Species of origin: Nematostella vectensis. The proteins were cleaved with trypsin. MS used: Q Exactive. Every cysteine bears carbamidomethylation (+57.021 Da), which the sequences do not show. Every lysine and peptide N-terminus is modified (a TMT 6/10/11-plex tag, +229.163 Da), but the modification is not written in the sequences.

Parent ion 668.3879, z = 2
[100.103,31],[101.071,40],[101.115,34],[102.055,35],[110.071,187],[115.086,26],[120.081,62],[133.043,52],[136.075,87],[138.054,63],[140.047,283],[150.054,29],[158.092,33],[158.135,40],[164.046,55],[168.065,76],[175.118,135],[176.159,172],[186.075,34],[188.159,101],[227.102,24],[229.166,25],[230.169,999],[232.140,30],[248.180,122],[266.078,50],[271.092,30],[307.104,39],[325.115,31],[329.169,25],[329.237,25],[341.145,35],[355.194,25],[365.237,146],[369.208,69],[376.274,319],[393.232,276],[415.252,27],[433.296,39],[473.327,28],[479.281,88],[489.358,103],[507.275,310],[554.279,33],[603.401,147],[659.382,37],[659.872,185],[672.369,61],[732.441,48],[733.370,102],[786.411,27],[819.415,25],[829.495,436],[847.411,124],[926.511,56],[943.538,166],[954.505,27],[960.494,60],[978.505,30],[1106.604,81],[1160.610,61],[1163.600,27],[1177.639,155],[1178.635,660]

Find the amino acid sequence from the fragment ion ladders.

At charge 2+, a precursor m/z of 668.3879 gives a neutral mass of 1334.761 Da.

The y ladder begins at 19.018 (water plus a proton) and is read from the C-terminus:
y1 376.274: +357.256 = K(+229.16)
y2 489.358: +113.084 = L/I
y3 603.401: +114.043 = N
y4 732.441: +129.040 = E
y5 829.495: +97.054 = P
y6 943.538: +114.043 = N
End of the y ladder to MH+: 392.23 = Y with the terminal +229.16

b fragments, read from the N-terminus, starting with one proton (1.007):
b1 393.232: +392.225 = Y with the terminal +229.16
b2 507.275: +114.043 = N
b4 733.370: +226.095 = tentatively E + P, order unknown
b5 847.411: +114.041 = N
b6 960.494: +113.083 = L/I
Gap from the last b ion to MH+ - H2O: 357.26 = K(+229.16)

The peptide assignment is YNPENLK, for which the calculated mass is 1334.760 Da. These steps cannot tell L from I.

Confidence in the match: 0.99
Annotated peaks:
- cleaved tag, 230.169
- y(5), 829.495
- y(1), 376.274
- b(2), 507.275
- b(1), 393.232
- prec-NH3(2+), 659.872
- y(6), 943.538
- y(3), 603.401
- a(1), 365.237
- b(5), 847.411
- y(2), 489.358
- b(4), 733.370
- a(2), 479.281
- Imm-Y, 136.075
- b(6), 960.494
- y(6)-NH3, 926.511
- y(4), 732.441
- prec-H2O(2+), 659.382
- Imm-E, 102.055
- internal-NPE, 341.145
- y(5)(2+), 415.252
- a(5), 819.415